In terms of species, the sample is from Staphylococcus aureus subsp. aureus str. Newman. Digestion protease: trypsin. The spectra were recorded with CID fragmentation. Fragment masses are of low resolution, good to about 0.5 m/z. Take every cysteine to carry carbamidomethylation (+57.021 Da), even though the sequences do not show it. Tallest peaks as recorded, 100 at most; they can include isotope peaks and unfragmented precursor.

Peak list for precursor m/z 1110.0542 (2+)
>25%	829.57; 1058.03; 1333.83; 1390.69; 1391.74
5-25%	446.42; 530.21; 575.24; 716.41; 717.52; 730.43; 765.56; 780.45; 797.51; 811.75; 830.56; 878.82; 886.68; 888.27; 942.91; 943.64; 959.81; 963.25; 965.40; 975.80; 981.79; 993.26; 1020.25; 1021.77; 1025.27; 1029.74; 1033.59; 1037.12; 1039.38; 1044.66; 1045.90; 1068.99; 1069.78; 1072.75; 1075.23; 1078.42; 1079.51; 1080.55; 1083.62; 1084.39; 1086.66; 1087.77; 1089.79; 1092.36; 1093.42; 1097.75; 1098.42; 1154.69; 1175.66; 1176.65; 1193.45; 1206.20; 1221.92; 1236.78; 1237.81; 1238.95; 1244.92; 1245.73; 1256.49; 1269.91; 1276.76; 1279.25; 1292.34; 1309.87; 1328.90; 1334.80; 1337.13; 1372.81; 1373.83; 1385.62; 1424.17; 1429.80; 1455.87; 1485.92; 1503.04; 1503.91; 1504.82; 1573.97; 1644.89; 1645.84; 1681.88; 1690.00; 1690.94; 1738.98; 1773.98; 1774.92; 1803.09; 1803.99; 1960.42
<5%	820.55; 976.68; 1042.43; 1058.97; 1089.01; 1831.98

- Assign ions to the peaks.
  446.42  y3
717.52  y6
1175.66  y10
1276.76  y11
1333.83  y12
1390.69  y13
1503.91  y14
1690.00  y16
1803.09  y17
1025.27  y19²⁺
716.41  b7
829.57  b8
886.68  b9
943.64  b10
1044.66  b11
1573.97  b16
1644.89  b17
1773.98  b18
1086.66  y9-H2O
1372.81  y13-H2O
1485.92  y14-H2O
1097.75  b12-H2O
975.80  y18²⁺ or y8
830.56  b8 iso1
1087.77  y9-H2O iso1
1176.65  y10 iso1
1334.80  y12 iso1
1391.74  y13 iso1
1504.82  y14 iso1
1645.84  b17 iso1
1690.94  y16 iso1
1774.92  b18 iso1
1803.99  y17 iso1

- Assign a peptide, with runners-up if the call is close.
  AVVM[Oxidation]IGEIGGTAEEEAAEWIK
Estimated confidence: very high, 99%
Other contenders: -

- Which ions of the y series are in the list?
  y3, y6, y10, y11, y12, y13, y14, y16, y17 and y19.

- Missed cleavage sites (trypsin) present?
  Missed cleavages: none.